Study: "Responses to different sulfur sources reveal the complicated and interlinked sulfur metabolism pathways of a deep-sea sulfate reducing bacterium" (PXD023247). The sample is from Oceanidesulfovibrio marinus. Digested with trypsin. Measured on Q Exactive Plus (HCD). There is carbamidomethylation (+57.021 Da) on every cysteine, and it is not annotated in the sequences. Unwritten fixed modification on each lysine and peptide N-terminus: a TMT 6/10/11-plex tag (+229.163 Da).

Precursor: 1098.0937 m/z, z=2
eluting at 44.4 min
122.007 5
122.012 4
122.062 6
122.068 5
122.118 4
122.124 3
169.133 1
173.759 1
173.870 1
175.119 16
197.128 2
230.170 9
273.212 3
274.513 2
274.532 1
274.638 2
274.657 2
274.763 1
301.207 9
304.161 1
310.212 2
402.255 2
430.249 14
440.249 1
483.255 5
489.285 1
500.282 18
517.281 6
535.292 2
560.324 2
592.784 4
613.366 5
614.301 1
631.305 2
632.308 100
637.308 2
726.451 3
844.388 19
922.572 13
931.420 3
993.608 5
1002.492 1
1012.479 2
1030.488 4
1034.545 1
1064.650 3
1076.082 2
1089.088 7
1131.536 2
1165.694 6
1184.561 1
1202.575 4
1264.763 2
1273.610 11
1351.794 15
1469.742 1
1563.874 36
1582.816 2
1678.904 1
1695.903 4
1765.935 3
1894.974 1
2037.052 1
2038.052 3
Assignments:
ion	m/z
y1	175.119
y2	304.161
y4	500.282
y5	613.366
y6	726.451
y8	922.572
y9	993.608
y10	1064.650
y11	1165.694
y12	1264.763
y13	1351.794
y15	1563.874
y16	1678.904
y17	1765.935
y18	1894.974
b1	301.207
b2	430.249
b3	517.281
b4	632.308
b6	844.388
b7	931.420
b8	1030.488
b9	1131.536
b10	1202.575
b11	1273.610
b13	1469.742
b14	1582.816
b15	1695.903
y4-NH3	483.255
b4-H2O	614.301
b8-H2O	1012.479
b10-H2O	1184.561
a1	273.212
a2	402.255
a3	489.285
a8	1002.492
prec-H2O^2	1089.088
int. PV-CO	169.133
int. PV	197.128
int. PVL	310.212
tag ion	230.170
Call: AESDPDSVTAAPVLLPVER [0.99]
Molecular formula: C93[13C]4H160N23[15N]O33 | Theoretical neutral mass: 2194.1684 Da | Mass error: +2.0 ppm | Bond coverage: 15 of 18 | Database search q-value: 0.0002 | Neutral mass: 2194.173 Da | Residues the ladder does not order: P5-D6, P12-V13, P16-V17